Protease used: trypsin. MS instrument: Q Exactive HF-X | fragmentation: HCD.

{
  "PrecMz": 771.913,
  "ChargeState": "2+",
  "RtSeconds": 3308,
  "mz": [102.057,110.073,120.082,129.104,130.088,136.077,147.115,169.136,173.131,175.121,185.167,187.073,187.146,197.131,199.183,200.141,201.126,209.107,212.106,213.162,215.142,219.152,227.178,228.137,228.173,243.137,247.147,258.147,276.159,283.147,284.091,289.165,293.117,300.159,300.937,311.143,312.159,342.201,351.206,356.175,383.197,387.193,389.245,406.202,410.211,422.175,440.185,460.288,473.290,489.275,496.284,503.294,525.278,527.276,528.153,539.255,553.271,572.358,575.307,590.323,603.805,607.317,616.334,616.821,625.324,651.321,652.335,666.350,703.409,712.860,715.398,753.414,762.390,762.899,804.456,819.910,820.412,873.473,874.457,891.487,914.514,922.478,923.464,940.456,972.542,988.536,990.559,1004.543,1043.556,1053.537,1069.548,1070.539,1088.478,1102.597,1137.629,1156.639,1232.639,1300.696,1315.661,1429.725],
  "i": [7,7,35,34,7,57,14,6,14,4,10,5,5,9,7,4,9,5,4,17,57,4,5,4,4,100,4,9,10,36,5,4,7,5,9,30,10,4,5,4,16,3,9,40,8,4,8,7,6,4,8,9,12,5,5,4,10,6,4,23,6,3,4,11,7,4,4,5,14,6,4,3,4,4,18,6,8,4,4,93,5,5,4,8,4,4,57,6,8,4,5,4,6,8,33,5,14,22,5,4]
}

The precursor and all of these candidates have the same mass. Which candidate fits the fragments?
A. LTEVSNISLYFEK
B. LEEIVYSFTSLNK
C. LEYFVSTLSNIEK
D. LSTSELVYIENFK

Answer: C, LEYFVSTLSNIEK.

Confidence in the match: very high
Matched peaks: 243.137 (b(2)+), 891.487 (y(8)+), 215.142 (a(2)+), 136.077 (Y immonium), 990.559 (y(9)+), 406.202 (b(3)+), 283.147 (int. YF-CO), 120.082 (F immonium), 129.104 (y(1)-H2O+), 1137.629 (y(10)+), 311.143 (int. YF), 590.323 (y(5)+), 1300.696 (y(11)+), 804.456 (y(7)+), 703.409 (y(6)+), 147.115 (y(1)+), 173.131 (int. LS-CO), 525.278 (a(4)+), 276.159 (y(2)+), 553.271 (b(4)+), 258.147 (y(2)-H2O+), 503.294 (y(4)+), 201.126 (int. LS), 389.245 (y(3)+), 410.211 (int. YFV), 440.185 (int. EYF), 102.057 (E immonium), 130.088 (y(1)-NH3+), 293.117 (int. EY), 874.457 (y(8)-NH3+), 972.542 (y(9)-H2O+), 219.152 (int. FV-CO), 422.175 (int. EYF-H2O), 873.473 (y(8)-H2O+), 247.147 (int. FV), 228.137 (int. NI), 200.141 (int. NI-CO), 539.255 (int. EYFV)